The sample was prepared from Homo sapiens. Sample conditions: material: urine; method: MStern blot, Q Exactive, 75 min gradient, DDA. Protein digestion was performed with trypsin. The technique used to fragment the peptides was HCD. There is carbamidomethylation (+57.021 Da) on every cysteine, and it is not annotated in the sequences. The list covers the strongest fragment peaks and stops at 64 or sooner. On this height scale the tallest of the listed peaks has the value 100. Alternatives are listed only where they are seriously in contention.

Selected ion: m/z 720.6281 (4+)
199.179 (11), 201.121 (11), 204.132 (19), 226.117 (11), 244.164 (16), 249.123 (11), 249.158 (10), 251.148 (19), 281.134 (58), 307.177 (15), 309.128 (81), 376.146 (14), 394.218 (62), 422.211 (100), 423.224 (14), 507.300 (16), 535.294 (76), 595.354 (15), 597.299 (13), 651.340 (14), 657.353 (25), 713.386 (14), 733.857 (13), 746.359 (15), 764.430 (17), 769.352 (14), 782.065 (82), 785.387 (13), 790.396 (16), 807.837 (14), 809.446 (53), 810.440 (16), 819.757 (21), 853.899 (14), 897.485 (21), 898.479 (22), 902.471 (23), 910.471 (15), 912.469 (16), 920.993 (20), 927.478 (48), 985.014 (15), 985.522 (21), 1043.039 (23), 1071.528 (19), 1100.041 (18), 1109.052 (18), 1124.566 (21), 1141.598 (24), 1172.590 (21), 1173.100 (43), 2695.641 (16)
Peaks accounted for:
204.132 → y2
897.485 → y7
1141.598 → y9
920.993 → y15++
985.014 → y16++
1172.590 → y19++
782.065 → y19+++
819.757 → y20+++
309.128 → b4
422.211 → b5
535.294 → b6
912.469 → y15-NH3++
281.134 → a4
394.218 → a5
507.300 → a6
376.146 → PYD internal
985.522 → y16++ M+1
1173.100 → y19++ M+1
Proposed sequence: GGGHILPYDQPLRAFDMINRFIYGK isolated at M+1
Conf.: very likely
Also possible: none found
Elemental formula: C133H200N36O34S; Monoisotopic mass: 2877.4748 Da; Protein: Probable serine carboxypeptidase CPVL (CPVL, Q9H3G5); Order taken from the database: G1-H4, P7-D9, P11-D16, M17-I18, N19-Y23, G24-K25